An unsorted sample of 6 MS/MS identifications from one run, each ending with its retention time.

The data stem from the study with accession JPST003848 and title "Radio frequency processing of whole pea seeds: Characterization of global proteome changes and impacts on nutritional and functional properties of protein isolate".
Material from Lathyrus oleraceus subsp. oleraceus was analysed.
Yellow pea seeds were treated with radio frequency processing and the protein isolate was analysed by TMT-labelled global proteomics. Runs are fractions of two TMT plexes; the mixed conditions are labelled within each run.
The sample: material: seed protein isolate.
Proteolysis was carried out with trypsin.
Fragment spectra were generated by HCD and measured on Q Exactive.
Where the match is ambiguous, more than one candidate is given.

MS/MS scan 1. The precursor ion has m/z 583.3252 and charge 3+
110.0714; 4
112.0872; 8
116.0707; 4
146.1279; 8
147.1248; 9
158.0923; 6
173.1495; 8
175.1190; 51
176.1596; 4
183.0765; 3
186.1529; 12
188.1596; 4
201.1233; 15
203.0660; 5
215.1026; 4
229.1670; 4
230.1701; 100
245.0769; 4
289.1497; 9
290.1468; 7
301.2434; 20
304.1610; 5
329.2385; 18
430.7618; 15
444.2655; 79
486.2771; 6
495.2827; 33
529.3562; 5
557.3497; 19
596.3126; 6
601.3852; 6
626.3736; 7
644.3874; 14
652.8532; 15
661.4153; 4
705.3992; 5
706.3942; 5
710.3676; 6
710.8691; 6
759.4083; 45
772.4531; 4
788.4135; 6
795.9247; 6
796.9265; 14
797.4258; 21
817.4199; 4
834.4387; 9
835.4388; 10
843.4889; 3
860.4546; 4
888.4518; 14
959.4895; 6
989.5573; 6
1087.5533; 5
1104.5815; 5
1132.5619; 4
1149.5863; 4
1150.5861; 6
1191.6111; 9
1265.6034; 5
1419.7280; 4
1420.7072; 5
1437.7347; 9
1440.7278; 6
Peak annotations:
175.1190 → y1 +R
304.1610 → y2 +E
661.4153 → y3 +K[TMT6plex]
430.7618 → y5(2+) +AQ
989.5573 → y6 +E
495.2827 → y6(2+)
1104.5815 → y7 +D
1191.6111 → y8 +S
596.3126 → y8(2+)
652.8532 → y9(2+) +I
1419.7280 → y10 +D
710.3676 → y10(2+)
329.2385 → b1 +[TMT6plex]-V
444.2655 → b2 +D
557.3497 → b3 +I
644.3874 → b4 +S
759.4083 → b5 +D
888.4518 → b6 +E
959.4895 → b7 +A
1087.5533 → b8 +Q
158.0923 → y1-NH3
772.4531 → y4-NH3
843.4889 → y5-NH3
486.2771 → y6-H2O(2+)
626.3736 → b4-H2O
301.2434 → a1
529.3562 → a3
860.4546 → a6
201.1233 → int. IS
203.0660 → int. SD
245.0769 → int. DE
112.0872 → immonium R-NH3
230.1701 → whole tag
710.8691 → y10(2+) M+1
Plausible peptides:
1. [TMT6plex]-VDISDEAQK[TMT6plex]ER [99%]
tR = 36.0 min

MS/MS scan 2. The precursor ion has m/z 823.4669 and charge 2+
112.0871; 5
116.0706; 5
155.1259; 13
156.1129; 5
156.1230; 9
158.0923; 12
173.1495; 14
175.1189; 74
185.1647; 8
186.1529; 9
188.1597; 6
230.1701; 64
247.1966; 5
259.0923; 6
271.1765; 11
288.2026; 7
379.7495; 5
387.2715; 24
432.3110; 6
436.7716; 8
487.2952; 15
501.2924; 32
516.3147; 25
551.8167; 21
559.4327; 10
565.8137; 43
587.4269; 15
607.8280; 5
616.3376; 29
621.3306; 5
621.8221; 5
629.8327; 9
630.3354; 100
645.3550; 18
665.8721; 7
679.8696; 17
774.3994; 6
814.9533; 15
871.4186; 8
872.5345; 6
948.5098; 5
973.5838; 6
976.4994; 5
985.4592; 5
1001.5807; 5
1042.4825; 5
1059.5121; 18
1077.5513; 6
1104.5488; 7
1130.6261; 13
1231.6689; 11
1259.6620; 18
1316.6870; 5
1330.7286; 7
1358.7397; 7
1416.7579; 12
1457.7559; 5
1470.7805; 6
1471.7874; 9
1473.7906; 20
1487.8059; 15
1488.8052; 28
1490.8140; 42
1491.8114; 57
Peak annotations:
175.1189 → y1 +R
288.2026 → y2 +I
387.2715 → y3 +V
516.3147 → y4 +E
645.3550 → y5 +E
774.3994 → y6 +E
1059.5121 → y9 +GNN
587.4269 → b1 +[TMT6plex]-K[TMT6plex]
872.5345 → b4 +GNN
1001.5807 → b5 +E
501.2924 → b5(2+)
1130.6261 → b6 +E
565.8137 → b6(2+)
1259.6620 → b7 +E
630.3354 → b7(2+)
1358.7397 → b8 +V
679.8696 → b8(2+)
158.0923 → y1-NH3
271.1765 → y2-NH3
871.4186 → y7-NH3
985.4592 → y8-NH3
1042.4825 → y9-NH3
621.3306 → b7-H2O(2+)
621.8221 → b7-NH3(2+)
559.4327 → a1
973.5838 → a5
1231.6689 → a7
1330.7286 → a8
814.9533 → prec-NH3(2+)
259.0923 → int. EE
112.0871 → immonium R-NH3
230.1701 → whole tag
Plausible peptides:
1. [TMT6plex]-K[TMT6plex]GNNEEEVIR [99%]
tR = 26.9 min

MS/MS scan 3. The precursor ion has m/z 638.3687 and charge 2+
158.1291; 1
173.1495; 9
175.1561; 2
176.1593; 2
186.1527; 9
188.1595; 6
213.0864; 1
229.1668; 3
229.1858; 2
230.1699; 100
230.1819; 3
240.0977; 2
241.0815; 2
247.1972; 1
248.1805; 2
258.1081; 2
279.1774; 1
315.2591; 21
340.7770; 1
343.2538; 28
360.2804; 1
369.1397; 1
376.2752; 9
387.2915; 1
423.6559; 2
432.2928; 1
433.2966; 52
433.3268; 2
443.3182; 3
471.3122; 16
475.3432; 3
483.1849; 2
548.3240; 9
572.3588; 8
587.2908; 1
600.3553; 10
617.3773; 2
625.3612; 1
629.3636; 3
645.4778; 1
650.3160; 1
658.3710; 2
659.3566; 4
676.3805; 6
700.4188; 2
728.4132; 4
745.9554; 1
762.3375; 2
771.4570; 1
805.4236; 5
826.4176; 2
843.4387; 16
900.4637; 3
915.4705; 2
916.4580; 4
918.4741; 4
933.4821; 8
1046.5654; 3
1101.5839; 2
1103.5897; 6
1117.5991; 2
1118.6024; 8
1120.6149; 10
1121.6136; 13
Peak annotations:
376.2752 → y1 +K[TMT6plex]
433.2966 → y2 +G
548.3240 → y3 +D
676.3805 → y4 +Q
805.4236 → y5 +E
933.4821 → y6 +Q
343.2538 → b1 +[TMT6plex]-L
471.3122 → b2 +Q
600.3553 → b3 +E
728.4132 → b4 +Q
843.4387 → b5 +D
900.4637 → b6 +G
658.3710 → y4-H2O
659.3566 → y4-NH3
915.4705 → y6-H2O
916.4580 → y6-NH3
826.4176 → b5-NH3
315.2591 → a1
443.3182 → a2
572.3588 → a3
700.4188 → a4
629.3636 → prec-H2O(2+)
240.0977 → int. QE-H2O
258.1081 → int. QE
230.1699 → whole tag
Plausible peptides:
1. [TMT6plex]-LQEQDGK[TMT6plex] [99%]
tR = 30.1 min

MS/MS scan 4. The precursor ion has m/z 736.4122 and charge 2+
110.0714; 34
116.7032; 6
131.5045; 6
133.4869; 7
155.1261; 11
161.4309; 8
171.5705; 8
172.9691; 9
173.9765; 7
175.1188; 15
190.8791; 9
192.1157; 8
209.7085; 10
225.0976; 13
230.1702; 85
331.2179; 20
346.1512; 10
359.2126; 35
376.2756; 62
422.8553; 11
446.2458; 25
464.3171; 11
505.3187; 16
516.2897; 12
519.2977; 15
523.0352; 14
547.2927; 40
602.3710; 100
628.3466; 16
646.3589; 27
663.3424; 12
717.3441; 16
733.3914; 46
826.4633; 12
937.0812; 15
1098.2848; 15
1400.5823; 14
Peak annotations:
376.2756 → y1 +K[TMT6plex]
505.3187 → y2 +E
602.3710 → y3 +P
826.4633 → y5 +SH
359.2126 → b1 +[TMT6plex]-E
446.2458 → b2 +S
547.2927 → b3 +T
646.3589 → b4 +V
733.3914 → b5 +S
628.3466 → b4-H2O
331.2179 → a1
519.2977 → a3
225.0976 → int. SH
110.0714 → immonium H
230.1702 → whole tag
Plausible peptides:
1. [TMT6plex]-ESTVSHPEK[TMT6plex] [99%]
tR = 22.1 min

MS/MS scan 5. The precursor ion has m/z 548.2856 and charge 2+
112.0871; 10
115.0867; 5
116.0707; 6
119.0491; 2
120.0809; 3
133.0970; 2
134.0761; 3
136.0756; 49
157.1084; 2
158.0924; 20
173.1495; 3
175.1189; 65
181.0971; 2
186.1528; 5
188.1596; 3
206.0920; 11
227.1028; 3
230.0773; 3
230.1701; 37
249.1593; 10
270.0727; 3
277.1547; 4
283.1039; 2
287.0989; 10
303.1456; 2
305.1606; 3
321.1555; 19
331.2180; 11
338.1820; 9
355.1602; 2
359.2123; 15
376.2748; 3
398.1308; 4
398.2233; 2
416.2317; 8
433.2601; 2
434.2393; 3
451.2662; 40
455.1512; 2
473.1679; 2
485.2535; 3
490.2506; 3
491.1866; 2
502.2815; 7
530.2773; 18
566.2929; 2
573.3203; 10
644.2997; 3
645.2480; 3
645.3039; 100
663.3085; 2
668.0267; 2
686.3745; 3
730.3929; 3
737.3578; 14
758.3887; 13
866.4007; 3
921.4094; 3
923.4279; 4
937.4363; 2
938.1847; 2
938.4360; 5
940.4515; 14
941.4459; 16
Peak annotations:
175.1189 → y1 +R
338.1820 → y2 +Y
451.2662 → y3 +L
566.2929 → y4 +D
737.3578 → y6 +GN
359.2123 → b1 +[TMT6plex]-E
416.2317 → b2 +G
530.2773 → b3 +N
645.3039 → b4 +D
758.3887 → b5 +L
157.1084 → y1-H2O
158.0924 → y1-NH3
321.1555 → y2-NH3
434.2393 → y3-NH3
663.3085 → y5-NH3
398.2233 → b2-H2O
331.2180 → a1
502.2815 → a3
730.3929 → a5
230.0773 → int. ND
249.1593 → int. LY-CO
277.1547 → int. LY
287.0989 → int. GND
112.0871 → immonium R-NH3
136.0756 → immonium Y
230.1701 → whole tag
Plausible peptides:
1. [TMT6plex]-EGNDLYR [99%]
tR = 25.5 min

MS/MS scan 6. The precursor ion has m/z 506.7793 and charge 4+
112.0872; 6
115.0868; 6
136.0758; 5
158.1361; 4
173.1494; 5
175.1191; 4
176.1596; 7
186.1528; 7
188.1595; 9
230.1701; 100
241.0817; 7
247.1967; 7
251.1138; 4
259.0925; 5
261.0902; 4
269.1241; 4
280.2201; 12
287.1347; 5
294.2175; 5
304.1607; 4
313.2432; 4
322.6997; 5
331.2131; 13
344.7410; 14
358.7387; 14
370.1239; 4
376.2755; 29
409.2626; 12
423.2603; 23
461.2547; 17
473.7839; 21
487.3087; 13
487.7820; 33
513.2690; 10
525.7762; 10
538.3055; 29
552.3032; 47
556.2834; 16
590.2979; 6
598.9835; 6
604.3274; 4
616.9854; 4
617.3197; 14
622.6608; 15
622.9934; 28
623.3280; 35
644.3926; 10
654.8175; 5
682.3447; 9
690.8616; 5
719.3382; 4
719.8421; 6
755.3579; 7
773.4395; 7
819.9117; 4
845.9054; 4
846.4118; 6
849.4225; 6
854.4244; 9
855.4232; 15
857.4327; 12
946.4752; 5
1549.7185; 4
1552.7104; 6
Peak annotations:
376.2755 → y1 +K[TMT6plex]
331.2131 → y3(2+) +RE
461.2547 → y5(2+) +ME
525.7762 → y6(2+) +E
590.2979 → y7(2+) +E
654.8175 → y8(2+) +E
719.3382 → y9(2+) +E
294.2175 → b1(2+) +[TMT6plex]-K[TMT6plex]
358.7387 → b2(2+) +E
423.2603 → b3(2+) +E
487.7820 → b4(2+) +E
552.3032 → b5(2+) +E
682.3447 → b7(2+) +ME
487.3087 → y2-H2O
644.3926 → y3-NH3
322.6997 → y3-NH3(2+)
773.4395 → y4-NH3
112.0872 → immonium R-NH3
230.1701 → whole tag
719.8421 → y9(2+) M+1
Plausible peptides:
1. [TMT6plex]-K[TMT6plex]EEEEMEREK[TMT6plex] [99%]
tR = 27.5 min